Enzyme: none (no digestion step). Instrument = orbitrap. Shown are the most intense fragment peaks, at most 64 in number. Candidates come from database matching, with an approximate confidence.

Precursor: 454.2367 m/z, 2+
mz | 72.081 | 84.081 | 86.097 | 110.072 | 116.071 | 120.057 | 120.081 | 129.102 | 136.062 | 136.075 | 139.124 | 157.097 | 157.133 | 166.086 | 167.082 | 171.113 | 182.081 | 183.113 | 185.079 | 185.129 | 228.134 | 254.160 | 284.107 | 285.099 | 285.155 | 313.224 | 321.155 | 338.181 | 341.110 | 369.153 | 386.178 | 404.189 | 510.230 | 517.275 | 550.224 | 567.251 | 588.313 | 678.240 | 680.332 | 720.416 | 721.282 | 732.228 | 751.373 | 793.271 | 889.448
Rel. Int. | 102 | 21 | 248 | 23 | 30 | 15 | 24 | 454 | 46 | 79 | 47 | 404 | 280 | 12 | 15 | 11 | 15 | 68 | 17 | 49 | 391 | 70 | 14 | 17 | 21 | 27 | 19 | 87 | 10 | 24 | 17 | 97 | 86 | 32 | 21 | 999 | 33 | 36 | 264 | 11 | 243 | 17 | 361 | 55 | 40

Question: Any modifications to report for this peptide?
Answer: No, nothing to report.

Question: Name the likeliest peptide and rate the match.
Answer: GVAIGGDRY
How sure: 0.99

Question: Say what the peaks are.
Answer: 72.081 immonium V, 86.097 immonium L/I, 129.102 a2+, 136.075 immonium Y, 157.097 b2+, 157.133 internal AI-CO, 171.113 internal VA, 182.081 y1+, 185.129 internal AI, 228.134 b3+, 321.155 y2-NH3+, 338.181 y2+, 386.178 internal GGDR, 510.230 y4+, 550.224 y5-NH3+, 567.251 y5+, 680.332 y6+, 751.373 y7+

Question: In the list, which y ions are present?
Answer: y1, y2, y4, y5, y6 and y7.

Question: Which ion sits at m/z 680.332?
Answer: Identity of m/z 680.332: y6+ - the last 6 residues (IGGDRY), charge 1+.

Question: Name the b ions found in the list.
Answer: b2 and b3.

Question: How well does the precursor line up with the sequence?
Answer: Error +3.2 ppm vs. calculated m/z 454.2352.